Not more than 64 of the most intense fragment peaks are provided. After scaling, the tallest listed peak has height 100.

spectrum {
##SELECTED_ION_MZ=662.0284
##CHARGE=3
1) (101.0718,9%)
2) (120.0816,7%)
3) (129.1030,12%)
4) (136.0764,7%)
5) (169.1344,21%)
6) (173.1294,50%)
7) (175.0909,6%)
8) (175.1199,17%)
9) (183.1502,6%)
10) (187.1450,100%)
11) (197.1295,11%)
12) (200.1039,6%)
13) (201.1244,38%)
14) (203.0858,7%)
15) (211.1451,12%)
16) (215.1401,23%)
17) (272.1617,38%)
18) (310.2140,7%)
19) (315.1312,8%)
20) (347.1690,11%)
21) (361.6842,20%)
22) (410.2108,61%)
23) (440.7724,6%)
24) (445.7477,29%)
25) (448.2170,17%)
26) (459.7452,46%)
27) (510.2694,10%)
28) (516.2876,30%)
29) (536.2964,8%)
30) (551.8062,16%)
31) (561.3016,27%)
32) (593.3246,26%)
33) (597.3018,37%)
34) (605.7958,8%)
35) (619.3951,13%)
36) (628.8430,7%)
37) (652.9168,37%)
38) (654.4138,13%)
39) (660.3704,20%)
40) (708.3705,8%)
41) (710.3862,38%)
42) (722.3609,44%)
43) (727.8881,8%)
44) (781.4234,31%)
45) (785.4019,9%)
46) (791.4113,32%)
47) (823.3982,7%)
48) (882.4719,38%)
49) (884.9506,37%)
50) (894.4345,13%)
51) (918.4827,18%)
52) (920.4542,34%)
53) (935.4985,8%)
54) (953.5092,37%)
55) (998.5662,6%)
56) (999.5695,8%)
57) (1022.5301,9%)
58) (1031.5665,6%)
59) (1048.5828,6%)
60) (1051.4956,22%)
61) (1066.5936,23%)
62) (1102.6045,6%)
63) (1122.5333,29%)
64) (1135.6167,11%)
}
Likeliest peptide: RLEHGEPVLATAISSFTR
Assignment confidence: 99%
Modifications: none
Molecular formula: C87H142N26O27
Error: +4.8 ppm
Backbone bonds with an ion: 11 of 17
From protein: Transducin-like enhancer protein 6 (TLE6, A0AAA9ST08)
Location: 314-331
Precursor neutral mass: 1983.063 Da
Labelled peaks:
175.12  y(1)
510.27  y(4)
597.30  y(5)
710.39  y(6)
781.42  y(7)
882.47  y(8)
953.51  y(9)
1066.59  y(10)
536.30  b(4)
722.36  b(6)
361.68  b(6)++
410.21  b(7)++
918.48  b(8)
459.75  b(8)++
1031.57  b(9)
516.29  b(9)++
1102.60  b(10)
551.81  b(10)++
935.50  y(9)-H2O
1048.58  y(10)-H2O
628.84  b(12)-H2O++
169.13  internal PV-CO
173.13  internal IS-CO
197.13  internal PV
201.12  internal IS
272.16  internal AIS
310.21  internal PVL
120.08  immonium F

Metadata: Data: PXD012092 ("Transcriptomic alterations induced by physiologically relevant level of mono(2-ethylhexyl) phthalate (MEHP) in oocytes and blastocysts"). The sample comes from Bos taurus. The sample: material: in vitro matured oocytes (pool of 200). The digest was prepared with trypsin. The instrument in this experiment was Q Exactive.